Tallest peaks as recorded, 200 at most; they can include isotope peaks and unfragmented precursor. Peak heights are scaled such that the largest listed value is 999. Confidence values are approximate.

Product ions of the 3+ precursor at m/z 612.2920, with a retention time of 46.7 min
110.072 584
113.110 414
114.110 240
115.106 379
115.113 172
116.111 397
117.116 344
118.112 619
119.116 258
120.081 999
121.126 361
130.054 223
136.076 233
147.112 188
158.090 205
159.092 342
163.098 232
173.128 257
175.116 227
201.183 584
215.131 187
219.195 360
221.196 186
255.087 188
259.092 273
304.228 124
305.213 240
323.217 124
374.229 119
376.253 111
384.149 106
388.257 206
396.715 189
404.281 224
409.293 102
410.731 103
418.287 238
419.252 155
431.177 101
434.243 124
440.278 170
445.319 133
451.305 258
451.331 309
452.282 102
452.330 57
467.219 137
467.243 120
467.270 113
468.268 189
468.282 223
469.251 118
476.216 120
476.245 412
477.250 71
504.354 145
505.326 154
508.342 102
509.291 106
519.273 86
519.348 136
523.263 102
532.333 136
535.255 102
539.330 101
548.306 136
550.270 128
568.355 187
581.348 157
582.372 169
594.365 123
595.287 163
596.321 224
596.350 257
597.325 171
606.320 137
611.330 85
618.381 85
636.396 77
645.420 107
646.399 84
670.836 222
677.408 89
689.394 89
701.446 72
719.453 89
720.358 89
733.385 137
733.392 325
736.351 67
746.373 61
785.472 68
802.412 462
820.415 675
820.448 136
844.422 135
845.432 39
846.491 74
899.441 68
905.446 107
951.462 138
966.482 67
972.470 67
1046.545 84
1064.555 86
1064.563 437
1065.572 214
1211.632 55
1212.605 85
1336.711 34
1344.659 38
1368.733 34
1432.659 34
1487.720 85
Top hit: [+304.2054]-YQHSMLFEFSIE
Reliability: 99%
Other possibilities: none
Mods: an iTRAQ 8-plex tag on the N-terminus; Molecular formula: C78[13C]7H123N18[15N]O24S; Monoisotopic mass: 1833.8914 Da; Precursor error: -20.3 ppm; Intensity explained: 33%; Bonds covered: 9 of 11; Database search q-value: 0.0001; Order taken from the database: Q2-H3, S10-I11
Identified fragments: 110.072 is Imm-H, 113.110 is reporter ion, 114.110 is reporter ion, 115.106 is reporter ion, 115.113 is reporter ion, 116.111 is reporter ion, 117.116 is reporter ion, 118.112 is reporter ion, 119.116 is reporter ion, 136.076 is Imm-Y, 305.213 is whole tag, 440.278 is a1, 468.282 is b1, 476.245 is b5(2+), 606.320 is b7(2+), 670.836 is b8(2+), 733.392 is b3, 802.412 is b4-H2O, 820.415 is b4, 844.422 is b11(2+), 951.462 is b5, 1046.545 is b6-H2O, 1064.555 is b6, 1211.632 is b7, 1487.720 is b9

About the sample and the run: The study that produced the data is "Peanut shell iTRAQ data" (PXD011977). Sampled organism(s): Arachis hypogaea. Sample conditions: run type: fraction series; material: shell; extract: high-pH reversed-phase peptide fraction; itraq channels: mixed treatment conditions. The digestion used trypsin. The mass spectrometer was TripleTOF 5600.